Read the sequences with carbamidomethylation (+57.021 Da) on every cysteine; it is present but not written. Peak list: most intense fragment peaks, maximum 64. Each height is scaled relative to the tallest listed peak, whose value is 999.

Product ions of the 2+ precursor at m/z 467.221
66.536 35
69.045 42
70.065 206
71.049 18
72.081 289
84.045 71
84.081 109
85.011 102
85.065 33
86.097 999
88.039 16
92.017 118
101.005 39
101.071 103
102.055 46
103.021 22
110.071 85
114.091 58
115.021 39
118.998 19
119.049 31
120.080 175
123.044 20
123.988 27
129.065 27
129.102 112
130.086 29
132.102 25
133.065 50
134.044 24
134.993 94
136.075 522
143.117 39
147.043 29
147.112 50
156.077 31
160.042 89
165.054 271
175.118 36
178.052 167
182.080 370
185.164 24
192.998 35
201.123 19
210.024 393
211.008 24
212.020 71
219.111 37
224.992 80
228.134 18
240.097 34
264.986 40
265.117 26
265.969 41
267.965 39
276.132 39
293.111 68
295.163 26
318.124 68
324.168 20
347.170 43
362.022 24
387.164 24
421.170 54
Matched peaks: none made
Leading candidate: no reliable match
Precursor neutral mass: 932.427 Da

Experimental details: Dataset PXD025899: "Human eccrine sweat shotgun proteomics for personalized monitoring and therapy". Organism of origin: Homo sapiens. Sample details: material: eccrine sweat; clinical group: healthy. Proteins were digested with trypsin. Measurements were performed with Q Exactive Plus as the instrument. Fragment peaks have been charge-reduced to 1+ wherever their charge could be determined.